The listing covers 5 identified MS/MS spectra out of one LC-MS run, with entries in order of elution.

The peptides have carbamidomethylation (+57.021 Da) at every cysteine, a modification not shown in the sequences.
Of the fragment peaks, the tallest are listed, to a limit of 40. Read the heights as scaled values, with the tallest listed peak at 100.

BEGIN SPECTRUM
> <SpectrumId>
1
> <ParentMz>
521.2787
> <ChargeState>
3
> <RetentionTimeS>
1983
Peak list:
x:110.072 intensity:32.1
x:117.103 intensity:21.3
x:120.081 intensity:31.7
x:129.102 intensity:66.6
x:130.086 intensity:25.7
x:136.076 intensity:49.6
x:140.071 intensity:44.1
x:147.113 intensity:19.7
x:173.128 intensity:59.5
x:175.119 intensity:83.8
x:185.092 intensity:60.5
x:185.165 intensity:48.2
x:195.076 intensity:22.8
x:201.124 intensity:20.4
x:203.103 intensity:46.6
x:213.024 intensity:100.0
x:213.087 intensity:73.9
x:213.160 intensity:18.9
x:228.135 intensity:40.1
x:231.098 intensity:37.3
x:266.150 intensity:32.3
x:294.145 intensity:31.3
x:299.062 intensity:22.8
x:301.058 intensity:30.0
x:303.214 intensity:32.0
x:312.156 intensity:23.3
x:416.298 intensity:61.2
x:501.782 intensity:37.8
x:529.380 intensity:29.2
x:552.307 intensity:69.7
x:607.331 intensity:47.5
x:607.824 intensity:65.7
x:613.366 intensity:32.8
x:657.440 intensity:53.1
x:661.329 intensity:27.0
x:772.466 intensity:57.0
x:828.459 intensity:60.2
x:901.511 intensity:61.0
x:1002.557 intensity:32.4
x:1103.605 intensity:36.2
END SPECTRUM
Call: ETVQTTEDQILKR at M+1 - strong
Share of listed intensity explained: 55%
Neutral mass: 1560.814 Da (M+1 peak)
Peak annotations:
- y1, 175.119
- b2-H2O, 213.087
- y9^2, 552.307
- y10-NH3^2, 607.824
- y3, 416.298
- y7, 901.511
- TV-CO internal, 173.128
- y6, 772.466
- y5, 657.440
- y10-H2O^2, 607.331
- a2, 203.103
- VQ internal, 228.135
- y8^2, 501.782
- b2, 231.098
- y9, 1103.605
- y8, 1002.557
- y2, 303.214
- y4, 529.380
- b3-H2O, 312.156
- TV internal, 201.124

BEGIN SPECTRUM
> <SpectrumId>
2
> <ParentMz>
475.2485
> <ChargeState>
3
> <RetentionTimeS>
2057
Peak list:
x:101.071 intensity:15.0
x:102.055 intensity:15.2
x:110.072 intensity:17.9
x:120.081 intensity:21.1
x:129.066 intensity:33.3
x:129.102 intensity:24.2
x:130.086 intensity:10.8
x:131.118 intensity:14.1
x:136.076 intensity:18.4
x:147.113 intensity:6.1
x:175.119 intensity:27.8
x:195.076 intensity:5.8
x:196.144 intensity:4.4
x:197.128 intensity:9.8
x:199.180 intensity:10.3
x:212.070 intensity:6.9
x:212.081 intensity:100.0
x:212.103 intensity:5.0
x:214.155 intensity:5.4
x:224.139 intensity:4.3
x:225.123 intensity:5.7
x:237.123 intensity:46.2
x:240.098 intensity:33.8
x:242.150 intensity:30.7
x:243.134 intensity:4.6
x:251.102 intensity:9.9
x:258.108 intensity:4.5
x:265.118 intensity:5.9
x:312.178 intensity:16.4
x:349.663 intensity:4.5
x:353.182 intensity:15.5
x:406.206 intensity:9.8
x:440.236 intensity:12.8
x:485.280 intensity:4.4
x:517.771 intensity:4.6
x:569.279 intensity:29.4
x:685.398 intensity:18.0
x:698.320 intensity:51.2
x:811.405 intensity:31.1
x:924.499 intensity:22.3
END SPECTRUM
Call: EQLQLLEEQHR at M+1 - strong
Share of listed intensity explained: 47%
Neutral mass: 1422.724 Da (M+1 peak)
Peak annotations:
- y5, 698.320
- b2-H2O, 240.098
- y6, 811.405
- QL internal, 242.150
- y4, 569.279
- y1, 175.119
- imm H, 110.072
- y2, 312.178
- b3-H2O, 353.182
- a1, 102.055
- imm Q, 101.071
- y3, 440.236
- y6^2, 406.206
- LE-H2O internal, 225.123
- QL-CO internal, 214.155
- y8-H2O^2, 517.771
- LE internal, 243.134
- y5^2, 349.663
- b2, 258.108

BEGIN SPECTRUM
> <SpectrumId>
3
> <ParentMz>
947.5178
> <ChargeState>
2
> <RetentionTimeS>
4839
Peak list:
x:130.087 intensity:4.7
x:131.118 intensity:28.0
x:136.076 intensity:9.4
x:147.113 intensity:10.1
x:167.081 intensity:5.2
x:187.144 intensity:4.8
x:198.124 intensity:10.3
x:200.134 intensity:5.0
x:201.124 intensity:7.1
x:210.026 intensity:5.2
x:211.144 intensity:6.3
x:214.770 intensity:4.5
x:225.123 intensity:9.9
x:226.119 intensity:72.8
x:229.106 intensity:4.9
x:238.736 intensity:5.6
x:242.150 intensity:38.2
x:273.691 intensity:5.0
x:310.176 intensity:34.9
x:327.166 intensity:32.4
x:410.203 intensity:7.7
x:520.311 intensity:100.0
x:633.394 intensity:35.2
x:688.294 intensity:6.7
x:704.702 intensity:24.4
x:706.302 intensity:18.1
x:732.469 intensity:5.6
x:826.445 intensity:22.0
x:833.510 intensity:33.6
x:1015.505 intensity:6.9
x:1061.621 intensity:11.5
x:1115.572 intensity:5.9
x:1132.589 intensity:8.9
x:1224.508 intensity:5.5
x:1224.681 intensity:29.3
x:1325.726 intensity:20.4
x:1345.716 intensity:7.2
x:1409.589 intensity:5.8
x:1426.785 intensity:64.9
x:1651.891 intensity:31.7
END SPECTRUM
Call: LQPQTTYDITVLPIYK at M+1 - strong
Share of listed intensity explained: 81%
Neutral mass: 1893.021 Da (M+1 peak)
Peak annotations:
- y4, 520.311
- QP internal, 226.119
- y12, 1426.785
- b2, 242.150
- y5, 633.394
- y2, 310.176
- y7, 833.510
- PQT internal, 327.166
- y14, 1651.891
- y10, 1224.681
- y14^2, 826.445
- y11, 1325.726
- PQTTYD internal, 706.302
- y9, 1061.621
- QP-CO internal, 198.124
- y1, 147.113
- b2-NH3, 225.123
- imm Y, 136.076
- TV internal, 201.124
- LP internal, 211.144
- y6, 732.469
- y1-NH3, 130.087

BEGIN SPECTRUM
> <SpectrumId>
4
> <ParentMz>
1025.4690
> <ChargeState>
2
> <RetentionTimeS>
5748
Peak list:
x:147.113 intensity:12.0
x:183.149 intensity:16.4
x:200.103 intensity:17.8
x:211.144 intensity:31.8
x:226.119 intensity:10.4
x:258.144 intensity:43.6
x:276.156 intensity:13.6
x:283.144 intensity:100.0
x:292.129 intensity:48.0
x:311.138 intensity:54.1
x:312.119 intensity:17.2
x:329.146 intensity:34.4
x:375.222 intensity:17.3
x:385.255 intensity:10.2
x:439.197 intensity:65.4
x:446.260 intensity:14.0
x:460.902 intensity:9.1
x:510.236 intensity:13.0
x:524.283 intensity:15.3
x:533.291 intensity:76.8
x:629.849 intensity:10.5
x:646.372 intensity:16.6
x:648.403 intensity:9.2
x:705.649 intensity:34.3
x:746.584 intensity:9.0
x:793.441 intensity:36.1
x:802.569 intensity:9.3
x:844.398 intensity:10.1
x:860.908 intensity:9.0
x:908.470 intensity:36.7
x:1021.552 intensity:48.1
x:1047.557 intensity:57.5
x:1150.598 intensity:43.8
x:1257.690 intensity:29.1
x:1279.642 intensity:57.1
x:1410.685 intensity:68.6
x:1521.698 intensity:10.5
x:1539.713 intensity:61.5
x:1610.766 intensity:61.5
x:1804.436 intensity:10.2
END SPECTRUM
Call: FYQAEMEELDFISAVEK at M+1 - strong
Share of listed intensity explained: 77%
Neutral mass: 2048.923 Da (M+1 peak)
Peak annotations:
- a2, 283.144
- y5, 533.291
- y12, 1410.685
- b3, 439.197
- y13, 1539.713
- y14, 1610.766
- y11, 1279.642
- b2, 311.138
- y9, 1021.552
- YQ internal, 292.129
- y10, 1150.598
- y2-H2O, 258.144
- y8, 908.470
- y7, 793.441
- QAE internal, 329.146
- QA internal, 200.103
- y3, 375.222
- y6, 646.372
- y4, 446.260
- y2, 276.156
- b4, 510.236
- y1, 147.113
- y13-H2O, 1521.698
- y15-H2O^2, 860.908

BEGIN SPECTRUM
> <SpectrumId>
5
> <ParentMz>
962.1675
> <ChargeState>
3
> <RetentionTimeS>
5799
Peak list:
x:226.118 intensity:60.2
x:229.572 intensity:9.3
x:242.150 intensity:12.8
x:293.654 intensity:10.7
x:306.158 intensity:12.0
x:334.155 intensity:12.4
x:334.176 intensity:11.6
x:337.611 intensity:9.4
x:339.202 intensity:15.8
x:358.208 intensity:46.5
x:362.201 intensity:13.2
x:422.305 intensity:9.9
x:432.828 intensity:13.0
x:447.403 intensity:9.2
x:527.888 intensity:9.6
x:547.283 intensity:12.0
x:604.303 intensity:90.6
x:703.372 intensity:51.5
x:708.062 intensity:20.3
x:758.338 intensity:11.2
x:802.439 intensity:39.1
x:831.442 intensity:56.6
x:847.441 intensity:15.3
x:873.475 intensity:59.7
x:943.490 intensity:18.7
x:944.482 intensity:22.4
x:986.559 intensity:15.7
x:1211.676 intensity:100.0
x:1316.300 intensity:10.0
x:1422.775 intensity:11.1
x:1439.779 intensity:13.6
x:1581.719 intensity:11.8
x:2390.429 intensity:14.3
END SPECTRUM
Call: LQDAFSAIGQNADLDLPQIAVVGGQSAGK at M+1 - strong
Share of listed intensity explained: 60%
Neutral mass: 2883.481 Da (M+1 peak)
Peak annotations:
- y13, 1211.676
- y7, 604.303
- PQ internal, 226.118
- y10, 873.475
- y8, 703.372
- y9, 802.439
- LPQ internal, 339.202
- y11, 986.559
- y15, 1439.779
- y4, 362.201
- b2, 242.150
- y6, 547.283
- y7-H2O^2, 293.654

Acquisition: Species: Homo sapiens. Experimental condition: strain: primary adipose-derived stem cells; medium: StemPro E8 serum- and albumin-free medium; time: 24 h preconditioning; method: nanoUPLC C18 reversed phase, Q Exactive Plus, positive mode, label-free. The proteins were cleaved with trypsin. Fragmented by HCD.